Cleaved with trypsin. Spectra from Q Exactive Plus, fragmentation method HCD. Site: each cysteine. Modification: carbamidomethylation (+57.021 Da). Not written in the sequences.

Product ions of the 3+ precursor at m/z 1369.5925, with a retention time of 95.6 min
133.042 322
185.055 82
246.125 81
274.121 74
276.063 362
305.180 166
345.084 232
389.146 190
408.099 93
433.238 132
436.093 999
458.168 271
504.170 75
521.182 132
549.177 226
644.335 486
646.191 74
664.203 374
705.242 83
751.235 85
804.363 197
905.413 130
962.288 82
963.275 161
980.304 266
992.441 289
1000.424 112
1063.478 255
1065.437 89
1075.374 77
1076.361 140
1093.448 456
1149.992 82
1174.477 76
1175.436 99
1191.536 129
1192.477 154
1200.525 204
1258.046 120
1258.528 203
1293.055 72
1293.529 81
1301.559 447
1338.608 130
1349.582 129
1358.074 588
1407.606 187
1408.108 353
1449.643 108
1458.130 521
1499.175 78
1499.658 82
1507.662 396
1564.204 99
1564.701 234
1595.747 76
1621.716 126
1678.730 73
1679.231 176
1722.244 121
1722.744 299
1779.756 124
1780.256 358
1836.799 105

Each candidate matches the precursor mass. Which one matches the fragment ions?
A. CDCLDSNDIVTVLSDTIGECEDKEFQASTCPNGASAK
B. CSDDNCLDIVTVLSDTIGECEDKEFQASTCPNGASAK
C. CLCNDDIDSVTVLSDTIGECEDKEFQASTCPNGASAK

Option A. Counting the matched b and y ions gives 30 for A, 25 for B and 25 for C.

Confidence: firm
Assigned peaks: 133.042 -> a1, 246.125 -> int(CL-CO), 274.121 -> int(CL), 276.063 -> b2, 305.180 -> y3, 389.146 -> int(DCL), 408.099 -> a3, 433.238 -> y5, 436.093 -> b3, 504.170 -> int(DCLD), 521.182 -> a4, 549.177 -> b4, 644.335 -> y7, 646.191 -> b5-H2O, 664.203 -> b5, 751.235 -> b6, 804.363 -> y8, 905.413 -> y9, 962.288 -> b8-H2O, 963.275 -> b8-NH3, 980.304 -> b8, 992.441 -> y10, 1000.424 -> y18++, 1063.478 -> y11, 1075.374 -> b9-H2O, 1076.361 -> b9-NH3, 1093.448 -> y20++, 1149.992 -> y21++, 1175.436 -> b10-NH3, 1191.536 -> y12, 1192.477 -> b10, 1200.525 -> y22++, 1258.046 -> y23++, 1293.055 -> y24-NH3++, 1293.529 -> b11, 1301.559 -> y24++, 1338.608 -> y13, 1349.582 -> y25-NH3++, 1358.074 -> y25++, 1407.606 -> y26++, 1408.108 -> y26++ 13C, 1449.643 -> y14-H2O, 1458.130 -> y27++, 1499.175 -> y28-NH3++, 1507.662 -> y28++, 1564.204 -> y29++, 1564.701 -> y29++ 13C, 1595.747 -> y15, 1621.716 -> y30++, 1678.730 -> y31++, 1679.231 -> y31++ 13C, 1722.244 -> y32++, 1722.744 -> y32++ 13C, 1779.756 -> y33++, 1780.256 -> y33++ 13C